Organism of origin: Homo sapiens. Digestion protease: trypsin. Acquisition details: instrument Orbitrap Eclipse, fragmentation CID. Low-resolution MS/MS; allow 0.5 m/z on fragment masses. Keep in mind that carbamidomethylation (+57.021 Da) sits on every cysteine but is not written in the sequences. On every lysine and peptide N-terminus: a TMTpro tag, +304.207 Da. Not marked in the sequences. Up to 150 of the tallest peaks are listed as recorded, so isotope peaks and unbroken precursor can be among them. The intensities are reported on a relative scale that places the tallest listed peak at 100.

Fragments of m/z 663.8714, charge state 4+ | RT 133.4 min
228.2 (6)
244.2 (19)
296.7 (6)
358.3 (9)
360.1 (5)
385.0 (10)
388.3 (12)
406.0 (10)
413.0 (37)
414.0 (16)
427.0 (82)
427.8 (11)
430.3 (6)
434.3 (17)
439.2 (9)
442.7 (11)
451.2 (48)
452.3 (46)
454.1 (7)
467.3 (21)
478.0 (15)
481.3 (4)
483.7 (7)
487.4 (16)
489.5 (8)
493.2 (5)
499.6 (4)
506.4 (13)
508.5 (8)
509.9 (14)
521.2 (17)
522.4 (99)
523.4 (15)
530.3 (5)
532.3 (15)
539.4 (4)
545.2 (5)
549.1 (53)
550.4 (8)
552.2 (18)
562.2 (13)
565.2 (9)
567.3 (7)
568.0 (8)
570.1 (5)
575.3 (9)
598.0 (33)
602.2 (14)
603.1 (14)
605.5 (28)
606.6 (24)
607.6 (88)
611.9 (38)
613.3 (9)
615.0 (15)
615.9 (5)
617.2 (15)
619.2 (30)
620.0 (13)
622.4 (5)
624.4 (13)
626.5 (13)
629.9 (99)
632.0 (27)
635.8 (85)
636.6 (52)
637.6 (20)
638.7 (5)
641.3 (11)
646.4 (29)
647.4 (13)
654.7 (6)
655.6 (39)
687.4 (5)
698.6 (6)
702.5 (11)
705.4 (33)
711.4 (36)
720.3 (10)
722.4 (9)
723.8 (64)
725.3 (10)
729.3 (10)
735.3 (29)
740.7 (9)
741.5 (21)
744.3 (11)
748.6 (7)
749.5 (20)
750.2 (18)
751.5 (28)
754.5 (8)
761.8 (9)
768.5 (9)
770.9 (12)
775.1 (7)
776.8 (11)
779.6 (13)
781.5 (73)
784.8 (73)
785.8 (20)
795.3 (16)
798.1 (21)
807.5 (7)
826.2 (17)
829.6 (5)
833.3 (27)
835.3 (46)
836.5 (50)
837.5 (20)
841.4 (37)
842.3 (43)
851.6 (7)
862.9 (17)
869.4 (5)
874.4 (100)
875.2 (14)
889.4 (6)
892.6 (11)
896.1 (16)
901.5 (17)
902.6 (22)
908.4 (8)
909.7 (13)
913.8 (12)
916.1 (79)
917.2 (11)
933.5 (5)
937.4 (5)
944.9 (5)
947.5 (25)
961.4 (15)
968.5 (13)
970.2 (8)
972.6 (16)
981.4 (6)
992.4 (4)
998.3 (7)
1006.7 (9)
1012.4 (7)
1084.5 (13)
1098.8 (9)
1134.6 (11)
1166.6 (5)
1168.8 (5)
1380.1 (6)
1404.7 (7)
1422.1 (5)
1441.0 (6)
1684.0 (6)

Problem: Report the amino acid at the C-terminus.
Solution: K, that is, lysine.

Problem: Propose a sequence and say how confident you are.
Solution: ESPPHEDLMVQIHSILAK
Estimated probability: 99%

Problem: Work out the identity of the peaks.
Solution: {"451.2": "y1 +K", "522.4": "y2 +A", "748.6": "y4 +IL", "835.3": "y5 +S", "972.6": "y6 +H", "607.6": "y8++ +QI", "722.4": "y10++ +MV", "836.5": "y12++ +DL", "740.7": "y17+++", "434.3": "b1 +E", "521.2": "b2 +S", "427.0": "b5++ +PPH", "981.4": "b6 +E", "549.1": "b7++ +D", "605.5": "b8++ +L", "720.3": "b10++ +MV", "784.8": "b11++ +Q", "841.4": "b12++ +I", "909.7": "b13++ +H", "635.8": "b14+++ +S", "493.2": "a2", "687.4": "a4", "523.4": "y2 13C"}

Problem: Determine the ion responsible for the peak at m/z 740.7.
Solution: At m/z 740.7 the ion is y17+++, which denotes the last 17 residues (SPPHEDLMVQIHSILAK), charge 3+.